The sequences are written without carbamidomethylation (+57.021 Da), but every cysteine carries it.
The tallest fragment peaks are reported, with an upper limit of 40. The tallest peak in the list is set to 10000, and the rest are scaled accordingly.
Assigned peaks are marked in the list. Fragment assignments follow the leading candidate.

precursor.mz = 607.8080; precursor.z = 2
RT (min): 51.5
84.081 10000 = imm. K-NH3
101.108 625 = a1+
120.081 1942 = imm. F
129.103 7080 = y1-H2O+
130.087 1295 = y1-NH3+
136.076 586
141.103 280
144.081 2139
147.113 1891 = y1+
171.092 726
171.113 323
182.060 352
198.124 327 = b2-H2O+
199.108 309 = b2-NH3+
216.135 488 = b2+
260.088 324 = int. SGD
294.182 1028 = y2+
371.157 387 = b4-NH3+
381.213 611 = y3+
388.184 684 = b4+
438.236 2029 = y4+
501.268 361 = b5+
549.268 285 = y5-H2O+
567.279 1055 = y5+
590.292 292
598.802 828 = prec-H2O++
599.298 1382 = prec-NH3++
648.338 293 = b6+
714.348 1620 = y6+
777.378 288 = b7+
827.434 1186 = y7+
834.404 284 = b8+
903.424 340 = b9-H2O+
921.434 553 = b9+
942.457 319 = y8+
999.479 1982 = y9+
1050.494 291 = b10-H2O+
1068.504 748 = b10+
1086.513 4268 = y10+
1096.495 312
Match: KSGDIFEGSFK (confident)
Modified residues: none
Molecular formula: C55H83N13O18
Theoretical neutral mass: 1213.5979 Da
Share of listed intensity explained: 90%
Backbone bonds with an ion: 10 of 10
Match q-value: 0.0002
Source protein: Phosphatidylinositol-4-phosphate 5-kinase (PBR_2623, D8DYX8)
Location: 267-277
Organism: Segatella baroniae
Neutral mass: 1213.601 Da
Stretches of unproven order: none

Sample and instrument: Species of origin: Segatella baroniae B14. Prevotella bryantii B14 was grown anaerobically with or without monensin (ethanol vehicle control) and sampled over 72 h for label-free proteomics. The design compares monensin-treated and control cultures across time points, with triplicate cultures. The sample: strain: B14; material: cells; medium: M2-B. Digestion protease: trypsin. Recorded with HCD fragmentation (instrument: Q Exactive HF).